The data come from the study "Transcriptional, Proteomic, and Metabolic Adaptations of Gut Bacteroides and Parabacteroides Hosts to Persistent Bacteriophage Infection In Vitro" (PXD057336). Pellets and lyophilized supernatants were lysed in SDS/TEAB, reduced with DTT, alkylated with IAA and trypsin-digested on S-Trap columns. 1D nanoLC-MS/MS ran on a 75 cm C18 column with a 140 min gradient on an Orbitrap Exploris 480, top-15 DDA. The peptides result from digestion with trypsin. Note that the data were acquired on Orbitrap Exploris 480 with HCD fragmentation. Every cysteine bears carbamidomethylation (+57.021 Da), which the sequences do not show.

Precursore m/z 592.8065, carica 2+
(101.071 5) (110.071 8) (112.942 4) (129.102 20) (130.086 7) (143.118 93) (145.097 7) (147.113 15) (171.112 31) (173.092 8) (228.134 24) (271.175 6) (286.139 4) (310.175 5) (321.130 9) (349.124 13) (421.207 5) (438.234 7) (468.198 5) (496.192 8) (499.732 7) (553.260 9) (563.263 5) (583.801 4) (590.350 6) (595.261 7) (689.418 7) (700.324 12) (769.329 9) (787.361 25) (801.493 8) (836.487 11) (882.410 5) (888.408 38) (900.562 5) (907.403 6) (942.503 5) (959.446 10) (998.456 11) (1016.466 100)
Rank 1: GN(-nh3)GHFVTQTLK, outside chance, 35%
Peak labels:
m/z 147.113: y1
m/z 590.350: y5
m/z 689.418: y6
m/z 836.487: y7
m/z 349.124: b4
m/z 496.192: b5
m/z 595.261: b6
m/z 129.102: y1-H2O
m/z 130.086: y1-NH3
m/z 907.403: b9-H2O
m/z 321.130: a4
m/z 468.198: a5
m/z 583.801: precursor-H2O++
m/z 101.071: imm Q
m/z 110.071: imm H